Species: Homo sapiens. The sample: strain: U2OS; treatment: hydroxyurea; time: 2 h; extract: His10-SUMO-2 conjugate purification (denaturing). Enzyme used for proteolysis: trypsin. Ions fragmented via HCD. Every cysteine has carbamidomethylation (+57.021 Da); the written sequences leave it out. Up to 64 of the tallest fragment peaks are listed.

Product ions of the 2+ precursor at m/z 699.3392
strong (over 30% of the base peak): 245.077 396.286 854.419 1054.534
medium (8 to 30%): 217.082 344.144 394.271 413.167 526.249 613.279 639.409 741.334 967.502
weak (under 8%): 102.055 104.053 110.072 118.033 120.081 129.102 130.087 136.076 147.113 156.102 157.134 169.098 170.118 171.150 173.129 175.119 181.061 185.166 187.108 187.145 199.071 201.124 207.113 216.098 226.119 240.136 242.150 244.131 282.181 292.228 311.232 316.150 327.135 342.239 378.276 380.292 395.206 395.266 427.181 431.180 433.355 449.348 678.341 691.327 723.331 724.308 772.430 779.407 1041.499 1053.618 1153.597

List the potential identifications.
DEVSIIQSMGYR (confidence 99%)

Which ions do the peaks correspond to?
| m/z | ion |
|---|---|
| 175.119 | y1 |
| 395.206 | y3 |
| 526.249 | y4 |
| 613.279 | y5 |
| 741.334 | y6 |
| 854.419 | y7 |
| 967.502 | y8 |
| 1054.534 | y9 |
| 1153.597 | y10 |
| 245.077 | b2 |
| 344.144 | b3 |
| 431.180 | b4 |
| 723.331 | y6-H2O |
| 724.308 | y6-NH3 |
| 413.167 | b4-H2O |
| 217.082 | a2 |
| 316.150 | a3 |
| 169.098 | int(VS-H2O) |
| 173.129 | int(SI-CO) |
| 187.108 | int(VS) |
| 201.124 | int(SI) |
| 216.098 | int(QS) |
| 242.150 | int(IQ) |
| 102.055 | imm E |
| 104.053 | imm M |
| 136.076 | imm Y |